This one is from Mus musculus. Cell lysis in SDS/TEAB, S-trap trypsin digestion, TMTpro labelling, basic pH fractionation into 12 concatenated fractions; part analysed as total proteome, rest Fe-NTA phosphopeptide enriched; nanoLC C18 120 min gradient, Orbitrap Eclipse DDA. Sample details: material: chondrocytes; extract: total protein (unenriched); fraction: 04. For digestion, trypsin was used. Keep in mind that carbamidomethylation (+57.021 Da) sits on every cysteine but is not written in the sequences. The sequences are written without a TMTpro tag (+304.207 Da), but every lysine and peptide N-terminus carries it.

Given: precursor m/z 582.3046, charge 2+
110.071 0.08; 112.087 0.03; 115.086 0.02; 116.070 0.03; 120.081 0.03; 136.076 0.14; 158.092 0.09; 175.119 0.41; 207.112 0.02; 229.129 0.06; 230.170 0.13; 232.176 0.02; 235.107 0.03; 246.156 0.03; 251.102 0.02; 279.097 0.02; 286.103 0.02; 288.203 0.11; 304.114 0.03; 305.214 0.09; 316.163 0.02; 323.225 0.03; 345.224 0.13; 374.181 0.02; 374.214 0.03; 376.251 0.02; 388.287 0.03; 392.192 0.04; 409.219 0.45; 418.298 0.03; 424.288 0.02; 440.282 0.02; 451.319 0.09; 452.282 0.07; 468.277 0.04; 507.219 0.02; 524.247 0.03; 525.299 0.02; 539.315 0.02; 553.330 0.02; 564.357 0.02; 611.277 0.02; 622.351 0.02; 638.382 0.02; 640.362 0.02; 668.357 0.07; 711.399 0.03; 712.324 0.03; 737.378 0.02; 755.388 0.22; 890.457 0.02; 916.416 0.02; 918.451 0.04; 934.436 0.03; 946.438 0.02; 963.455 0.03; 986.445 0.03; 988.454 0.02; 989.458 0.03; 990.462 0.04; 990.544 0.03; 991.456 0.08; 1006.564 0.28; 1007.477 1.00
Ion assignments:
175.119  y1 +R
246.156  y2 +A
409.219  y3 +Y
524.247  y4 +D
611.277  y5 +S
712.324  y6 +T
452.282  b1 +F
553.330  b2 +T
640.362  b3 +S
755.388  b4 +D
918.451  b5 +Y
158.092  y1-NH3
229.129  y2-NH3
392.192  y3-NH3
507.219  y4-NH3
622.351  b3-H2O
737.378  b4-H2O
424.288  a1
890.457  a5
286.103  internal-TSD-H2O
304.114  internal-TSD
112.087  imm(R-NH3)
120.081  imm(F)
136.076  imm(Y)
305.214  whole tag
Candidate peptides:
- FTSDYAR | secure, 99%
Mods: only the fixed ones | Mass error: +0.3 ppm | Bonds covered: 6 of 6 | From protein: Neuropilin-2 (Nrp2, O35375) | Protein positions: 124-130 | Taxon: Mus musculus